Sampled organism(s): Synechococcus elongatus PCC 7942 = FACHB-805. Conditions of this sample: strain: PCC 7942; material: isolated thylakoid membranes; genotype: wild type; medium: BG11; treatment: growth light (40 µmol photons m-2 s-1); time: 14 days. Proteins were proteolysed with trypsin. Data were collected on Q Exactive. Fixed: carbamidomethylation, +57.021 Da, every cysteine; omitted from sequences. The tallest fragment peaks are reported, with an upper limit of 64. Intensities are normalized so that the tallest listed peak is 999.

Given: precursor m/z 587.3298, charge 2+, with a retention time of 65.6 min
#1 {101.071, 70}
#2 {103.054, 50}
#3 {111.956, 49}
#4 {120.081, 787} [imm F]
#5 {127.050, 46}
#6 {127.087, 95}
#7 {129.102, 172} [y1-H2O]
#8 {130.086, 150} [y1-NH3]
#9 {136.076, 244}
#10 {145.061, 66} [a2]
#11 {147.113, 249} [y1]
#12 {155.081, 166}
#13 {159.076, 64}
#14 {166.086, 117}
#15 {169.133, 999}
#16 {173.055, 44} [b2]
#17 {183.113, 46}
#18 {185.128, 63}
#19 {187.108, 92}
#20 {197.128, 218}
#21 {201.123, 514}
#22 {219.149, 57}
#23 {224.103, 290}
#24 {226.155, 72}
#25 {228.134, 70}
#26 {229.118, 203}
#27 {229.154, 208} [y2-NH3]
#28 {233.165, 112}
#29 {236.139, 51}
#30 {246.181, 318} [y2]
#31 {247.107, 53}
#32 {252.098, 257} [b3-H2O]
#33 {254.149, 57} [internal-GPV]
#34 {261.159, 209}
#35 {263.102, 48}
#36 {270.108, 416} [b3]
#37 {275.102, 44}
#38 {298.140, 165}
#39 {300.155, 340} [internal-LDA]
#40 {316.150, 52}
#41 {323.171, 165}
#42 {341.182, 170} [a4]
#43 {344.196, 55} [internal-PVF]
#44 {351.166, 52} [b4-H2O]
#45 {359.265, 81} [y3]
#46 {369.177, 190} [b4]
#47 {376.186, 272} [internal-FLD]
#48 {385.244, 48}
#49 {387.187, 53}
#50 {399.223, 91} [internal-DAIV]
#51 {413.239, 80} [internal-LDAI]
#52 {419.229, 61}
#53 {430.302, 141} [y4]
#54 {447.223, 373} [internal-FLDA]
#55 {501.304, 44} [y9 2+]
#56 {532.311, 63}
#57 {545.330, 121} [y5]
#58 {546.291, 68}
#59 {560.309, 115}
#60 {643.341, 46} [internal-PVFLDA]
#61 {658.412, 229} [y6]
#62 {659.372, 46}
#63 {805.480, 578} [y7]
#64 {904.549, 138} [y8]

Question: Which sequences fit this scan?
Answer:
* DGPVFLDAIVK [near certain]